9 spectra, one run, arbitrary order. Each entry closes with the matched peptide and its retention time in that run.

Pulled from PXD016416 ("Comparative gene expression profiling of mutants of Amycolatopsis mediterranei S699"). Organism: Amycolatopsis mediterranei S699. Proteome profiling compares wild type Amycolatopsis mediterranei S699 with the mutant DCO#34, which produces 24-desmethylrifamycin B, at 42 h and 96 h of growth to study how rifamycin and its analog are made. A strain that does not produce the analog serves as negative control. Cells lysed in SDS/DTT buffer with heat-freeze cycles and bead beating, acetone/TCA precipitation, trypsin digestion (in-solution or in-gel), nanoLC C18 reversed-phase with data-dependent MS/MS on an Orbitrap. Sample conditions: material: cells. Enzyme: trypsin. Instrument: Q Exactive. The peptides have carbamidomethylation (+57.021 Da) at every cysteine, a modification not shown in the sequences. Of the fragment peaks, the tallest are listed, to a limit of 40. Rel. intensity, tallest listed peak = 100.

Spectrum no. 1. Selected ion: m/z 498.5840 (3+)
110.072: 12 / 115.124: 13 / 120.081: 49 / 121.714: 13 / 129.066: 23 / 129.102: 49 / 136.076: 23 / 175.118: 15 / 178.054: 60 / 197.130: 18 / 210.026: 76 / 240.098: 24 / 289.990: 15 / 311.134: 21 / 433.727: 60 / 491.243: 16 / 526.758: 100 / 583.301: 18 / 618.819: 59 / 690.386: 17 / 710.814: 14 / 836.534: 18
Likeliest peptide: EQAIADSVEGYRR (99%)
Annotated peaks:
m/z 136.076: imm. Y
m/z 175.118: y1+
m/z 240.098: b2-H2O+
m/z 311.134: b3-H2O+
m/z 433.727: y7++
m/z 491.243: y8++
m/z 526.758: y9++
m/z 583.301: y10++
m/z 618.819: y11++
RT (min): 31.6

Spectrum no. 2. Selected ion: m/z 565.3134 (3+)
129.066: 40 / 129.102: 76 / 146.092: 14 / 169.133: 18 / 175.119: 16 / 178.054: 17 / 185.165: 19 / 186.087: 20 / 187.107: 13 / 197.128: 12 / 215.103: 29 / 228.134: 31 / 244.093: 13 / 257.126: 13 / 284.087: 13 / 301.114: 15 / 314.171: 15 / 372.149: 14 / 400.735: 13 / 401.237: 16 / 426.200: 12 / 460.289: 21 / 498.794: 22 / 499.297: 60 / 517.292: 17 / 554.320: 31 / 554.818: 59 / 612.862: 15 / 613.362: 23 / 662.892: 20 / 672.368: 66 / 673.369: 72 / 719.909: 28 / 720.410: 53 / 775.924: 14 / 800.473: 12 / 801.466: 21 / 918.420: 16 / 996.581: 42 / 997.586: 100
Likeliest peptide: AGQDVVQPVKPDTIAR (99%)
Annotated peaks:
m/z 129.066: b2+
m/z 175.119: y1+
m/z 257.126: b3+
m/z 301.114: int GQD
m/z 314.171: int DVV
m/z 372.149: b4+
m/z 400.735: y7++
m/z 460.289: y4+
m/z 498.794: y9++
m/z 554.320: y10-NH3++
m/z 672.368: y6+
m/z 800.473: y7+
m/z 996.581: y9+
RT (min): 32.6

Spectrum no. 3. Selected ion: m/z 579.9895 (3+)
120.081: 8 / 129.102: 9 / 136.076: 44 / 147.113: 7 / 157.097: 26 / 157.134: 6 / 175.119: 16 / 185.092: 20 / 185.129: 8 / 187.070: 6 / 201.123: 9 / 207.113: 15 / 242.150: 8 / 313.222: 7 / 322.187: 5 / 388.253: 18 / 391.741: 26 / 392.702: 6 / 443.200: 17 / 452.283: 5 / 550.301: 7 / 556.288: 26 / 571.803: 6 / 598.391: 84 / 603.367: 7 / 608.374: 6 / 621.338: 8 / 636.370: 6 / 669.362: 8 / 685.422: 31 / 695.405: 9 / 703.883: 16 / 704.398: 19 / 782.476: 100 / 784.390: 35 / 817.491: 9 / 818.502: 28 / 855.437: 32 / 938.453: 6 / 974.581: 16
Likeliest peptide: YAAHLLDATPSPLAGLK (99%)
Annotated peaks:
m/z 129.102: y1-H2O+
m/z 136.076: imm. Y
m/z 147.113: y1+
m/z 157.097: int PS-CO
m/z 157.134: int LA-CO
m/z 185.092: int PS
m/z 185.129: int LA
m/z 187.070: int DA
m/z 207.113: a2+
m/z 242.150: int LAG
m/z 322.187: int AHL
m/z 388.253: y4+
m/z 391.741: y8++
m/z 392.702: b7++
m/z 443.200: b4+
m/z 452.283: int PLAGL
m/z 556.288: b5+
m/z 598.391: y6+
m/z 669.362: b6+
m/z 685.422: y7+
m/z 782.476: y8+
m/z 784.390: b7+
m/z 855.437: b8+
RT (min): 45.7

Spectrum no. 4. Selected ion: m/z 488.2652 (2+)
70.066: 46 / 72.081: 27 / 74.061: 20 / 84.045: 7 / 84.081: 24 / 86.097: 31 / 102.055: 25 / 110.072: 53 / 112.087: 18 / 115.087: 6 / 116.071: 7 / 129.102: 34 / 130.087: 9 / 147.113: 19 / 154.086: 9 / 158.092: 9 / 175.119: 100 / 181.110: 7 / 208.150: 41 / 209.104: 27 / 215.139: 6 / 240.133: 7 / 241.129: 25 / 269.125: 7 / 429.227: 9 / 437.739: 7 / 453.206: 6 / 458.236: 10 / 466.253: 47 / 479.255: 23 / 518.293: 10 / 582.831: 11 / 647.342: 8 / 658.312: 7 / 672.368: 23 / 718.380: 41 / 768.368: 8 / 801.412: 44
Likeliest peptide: TRAETLER (99%)
Annotated peaks:
m/z 74.061: a1+
m/z 84.045: imm. E-H2O
m/z 86.097: imm. L/I
m/z 102.055: imm. E
m/z 112.087: imm. R-NH3
m/z 158.092: y1-NH3+
m/z 175.119: y1+
m/z 215.139: int TL
m/z 241.129: b2-NH3+
m/z 429.227: y7-NH3++
m/z 437.739: y7++
m/z 458.236: b4+
m/z 479.255: precursor-H2O++
m/z 518.293: y4+
m/z 647.342: y5+
m/z 672.368: b6+
m/z 718.380: y6+
m/z 801.412: b7+
RT (min): 21.7

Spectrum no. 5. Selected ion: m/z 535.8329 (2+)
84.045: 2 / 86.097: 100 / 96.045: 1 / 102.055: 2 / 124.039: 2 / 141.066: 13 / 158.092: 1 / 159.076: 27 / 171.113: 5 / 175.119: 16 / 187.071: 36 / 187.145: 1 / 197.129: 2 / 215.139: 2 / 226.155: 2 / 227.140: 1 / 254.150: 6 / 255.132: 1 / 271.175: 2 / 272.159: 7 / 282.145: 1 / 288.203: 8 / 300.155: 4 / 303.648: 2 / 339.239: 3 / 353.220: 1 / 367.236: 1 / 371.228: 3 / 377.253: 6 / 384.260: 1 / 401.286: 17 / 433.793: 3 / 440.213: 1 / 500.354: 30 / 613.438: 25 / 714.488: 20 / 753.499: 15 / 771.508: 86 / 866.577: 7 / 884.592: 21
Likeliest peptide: GEIGTLVLLR (99%)
Annotated peaks:
m/z 84.045: imm. E-H2O
m/z 86.097: imm. L/I
m/z 102.055: imm. E
m/z 158.092: y1-NH3+
m/z 159.076: a2+
m/z 171.113: int IG
m/z 175.119: y1+
m/z 187.071: b2+
m/z 187.145: int TL-CO
m/z 197.129: int TL-H2O
m/z 215.139: int TL
m/z 271.175: y2-NH3+
m/z 272.159: a3+
m/z 282.145: b3-H2O+
m/z 288.203: y2+
m/z 300.155: b3+
m/z 371.228: int GTLV
m/z 377.253: y7-H2O++
m/z 384.260: y3-NH3+
m/z 401.286: y3+
m/z 433.793: y8-H2O++
m/z 440.213: b5-H2O+
m/z 500.354: y4+
m/z 613.438: y5+
m/z 714.488: y6+
m/z 753.499: y7-H2O+
m/z 771.508: y7+
m/z 866.577: y8-H2O+
m/z 884.592: y8+
RT (min): 47.3

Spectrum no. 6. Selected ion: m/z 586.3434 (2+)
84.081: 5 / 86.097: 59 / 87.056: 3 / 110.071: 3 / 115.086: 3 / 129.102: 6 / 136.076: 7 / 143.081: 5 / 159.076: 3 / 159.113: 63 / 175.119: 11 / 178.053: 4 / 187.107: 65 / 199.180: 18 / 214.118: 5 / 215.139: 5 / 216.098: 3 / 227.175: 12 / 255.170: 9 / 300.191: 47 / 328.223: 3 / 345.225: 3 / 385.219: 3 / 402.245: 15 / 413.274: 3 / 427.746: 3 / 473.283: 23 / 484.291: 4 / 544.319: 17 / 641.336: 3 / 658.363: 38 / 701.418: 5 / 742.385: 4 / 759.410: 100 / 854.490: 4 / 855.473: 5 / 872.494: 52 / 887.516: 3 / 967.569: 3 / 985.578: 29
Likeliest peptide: SVLLTNAAGGLR (99%)
Annotated peaks:
m/z 86.097: imm. L/I
m/z 87.056: imm. N
m/z 115.086: int AA-CO
m/z 143.081: int AA
m/z 159.113: a2+
m/z 175.119: y1+
m/z 187.107: b2+
m/z 199.180: int LL-CO
m/z 215.139: int LT
m/z 216.098: int TN
m/z 227.175: int LL
m/z 300.191: b3+
m/z 328.223: int LLT
m/z 345.225: y3+
m/z 385.219: y4-NH3+
m/z 402.245: y4+
m/z 413.274: b4+
m/z 427.746: y9-H2O++
m/z 473.283: y5+
m/z 484.291: y10-H2O++
m/z 544.319: y6+
m/z 641.336: y7-NH3+
m/z 658.363: y7+
m/z 742.385: y8-NH3+
m/z 759.410: y8+
m/z 854.490: y9-H2O+
m/z 855.473: y9-NH3+
m/z 872.494: y9+
m/z 967.569: y10-H2O+
m/z 985.578: y10+
RT (min): 39.0

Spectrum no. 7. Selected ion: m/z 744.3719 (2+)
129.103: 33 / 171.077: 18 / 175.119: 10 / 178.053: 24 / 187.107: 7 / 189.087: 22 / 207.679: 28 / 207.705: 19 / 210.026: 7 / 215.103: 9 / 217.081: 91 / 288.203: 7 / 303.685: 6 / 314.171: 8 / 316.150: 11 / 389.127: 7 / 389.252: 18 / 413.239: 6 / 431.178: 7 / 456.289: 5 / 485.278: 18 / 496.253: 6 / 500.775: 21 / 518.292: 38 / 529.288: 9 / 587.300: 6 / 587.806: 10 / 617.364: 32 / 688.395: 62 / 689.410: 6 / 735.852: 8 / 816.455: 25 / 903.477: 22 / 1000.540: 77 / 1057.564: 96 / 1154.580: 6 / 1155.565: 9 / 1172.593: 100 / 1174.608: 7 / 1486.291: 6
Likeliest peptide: TDVDGPSQAVETLR (99%)
Annotated peaks:
m/z 175.119: y1+
m/z 187.107: int DV-CO
m/z 189.087: a2+
m/z 215.103: int DV
m/z 217.081: b2+
m/z 288.203: y2+
m/z 316.150: b3+
m/z 389.252: y3+
m/z 431.178: b4+
m/z 500.775: y9++
m/z 518.292: y4+
m/z 529.288: y10++
m/z 617.364: y5+
m/z 688.395: y6+
m/z 735.852: precursor-NH3++
m/z 816.455: y7+
m/z 903.477: y8+
m/z 1000.540: y9+
m/z 1057.564: y10+
m/z 1154.580: y11-H2O+
m/z 1155.565: y11-NH3+
m/z 1172.593: y11+
RT (min): 36.8

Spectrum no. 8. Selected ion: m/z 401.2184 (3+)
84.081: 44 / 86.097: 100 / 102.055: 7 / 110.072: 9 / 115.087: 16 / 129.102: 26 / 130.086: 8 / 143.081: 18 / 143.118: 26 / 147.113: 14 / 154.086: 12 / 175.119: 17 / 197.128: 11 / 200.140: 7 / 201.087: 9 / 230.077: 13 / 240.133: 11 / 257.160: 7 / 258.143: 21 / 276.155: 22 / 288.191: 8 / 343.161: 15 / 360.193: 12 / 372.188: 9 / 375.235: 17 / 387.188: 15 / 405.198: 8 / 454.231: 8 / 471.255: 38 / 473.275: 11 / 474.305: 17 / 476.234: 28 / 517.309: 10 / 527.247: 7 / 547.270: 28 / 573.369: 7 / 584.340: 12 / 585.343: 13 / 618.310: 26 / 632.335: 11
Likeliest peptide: KQDVLAAAEEK (99%)
Annotated peaks:
m/z 84.081: imm. K-NH3
m/z 86.097: imm. L/I
m/z 102.055: imm. E
m/z 115.087: int AA-CO
m/z 129.102: y1-H2O+
m/z 130.086: y1-NH3+
m/z 143.081: int AA
m/z 147.113: y1+
m/z 201.087: int AE
m/z 240.133: b2-NH3+
m/z 257.160: b2+
m/z 258.143: y2-H2O+
m/z 276.155: y2+
m/z 343.161: int QDV
m/z 372.188: b3+
m/z 387.188: y3-H2O+
m/z 405.198: y3+
m/z 454.231: b4-NH3+
m/z 471.255: b4+
m/z 476.234: y4+
m/z 547.270: y5+
m/z 584.340: b5+
m/z 618.310: y6+
RT (min): 27.7

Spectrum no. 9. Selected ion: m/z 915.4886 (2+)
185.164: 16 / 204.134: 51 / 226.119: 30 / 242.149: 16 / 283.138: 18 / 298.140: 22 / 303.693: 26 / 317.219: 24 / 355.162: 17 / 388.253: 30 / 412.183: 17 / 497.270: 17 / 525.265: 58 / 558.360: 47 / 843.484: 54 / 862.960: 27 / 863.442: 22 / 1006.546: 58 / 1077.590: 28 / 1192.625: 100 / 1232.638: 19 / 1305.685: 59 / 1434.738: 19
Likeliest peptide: LGGPAEIDAYGIDGLALGK (99%)
Annotated peaks:
m/z 204.134: y2+
m/z 226.119: int GPA
m/z 242.149: int GLA
m/z 283.138: int GGPA
m/z 298.140: int PAE
m/z 317.219: y3+
m/z 355.162: int GPAE
m/z 388.253: y4+
m/z 497.270: a6+
m/z 525.265: b6+
m/z 558.360: y6+
m/z 843.484: y9+
m/z 1006.546: y10+
m/z 1077.590: y11+
m/z 1192.625: y12+
m/z 1305.685: y13+
m/z 1434.738: y14+
RT (min): 51.8